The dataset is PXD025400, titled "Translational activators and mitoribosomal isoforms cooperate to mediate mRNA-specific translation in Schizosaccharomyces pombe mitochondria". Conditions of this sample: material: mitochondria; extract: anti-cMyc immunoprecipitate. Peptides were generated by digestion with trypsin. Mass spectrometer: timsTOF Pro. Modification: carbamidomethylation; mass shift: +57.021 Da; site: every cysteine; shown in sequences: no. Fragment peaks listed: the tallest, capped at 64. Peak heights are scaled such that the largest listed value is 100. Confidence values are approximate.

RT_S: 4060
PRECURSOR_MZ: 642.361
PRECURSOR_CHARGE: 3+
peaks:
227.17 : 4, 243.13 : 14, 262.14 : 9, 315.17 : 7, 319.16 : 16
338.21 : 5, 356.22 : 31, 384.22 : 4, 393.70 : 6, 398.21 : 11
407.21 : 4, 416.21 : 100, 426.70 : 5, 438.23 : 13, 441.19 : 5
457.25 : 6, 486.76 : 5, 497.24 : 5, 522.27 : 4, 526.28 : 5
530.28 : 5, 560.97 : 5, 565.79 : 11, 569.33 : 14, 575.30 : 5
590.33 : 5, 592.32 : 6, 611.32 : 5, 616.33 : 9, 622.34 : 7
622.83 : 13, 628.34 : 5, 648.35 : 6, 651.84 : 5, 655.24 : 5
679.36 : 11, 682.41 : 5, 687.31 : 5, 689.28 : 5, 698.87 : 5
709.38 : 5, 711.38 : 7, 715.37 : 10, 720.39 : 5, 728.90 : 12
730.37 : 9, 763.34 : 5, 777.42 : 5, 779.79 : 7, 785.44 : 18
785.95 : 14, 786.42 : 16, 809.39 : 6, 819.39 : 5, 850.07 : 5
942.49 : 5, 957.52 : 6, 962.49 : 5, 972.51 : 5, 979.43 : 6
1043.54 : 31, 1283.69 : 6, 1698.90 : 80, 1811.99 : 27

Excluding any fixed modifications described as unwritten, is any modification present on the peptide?
No.

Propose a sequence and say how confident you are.
ILELVNISANKNTVPGDK, probability 0.99

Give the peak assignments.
{"227.17": "b2", "262.14": "y2", "319.16": "y3", "338.21": "b3-H2O", "356.22": "b3", "398.21": "y4-H2O", "416.21": "y4", "486.76": "y9²⁺", "522.27": "y10²⁺", "565.79": "y11²⁺", "616.33": "y6", "622.34": "y12²⁺", "679.36": "y13²⁺", "682.41": "b6", "728.90": "y14²⁺", "730.37": "y7", "785.44": "y15²⁺", "972.51": "y9", "1043.54": "y10", "1698.90": "y16", "1811.99": "y17"}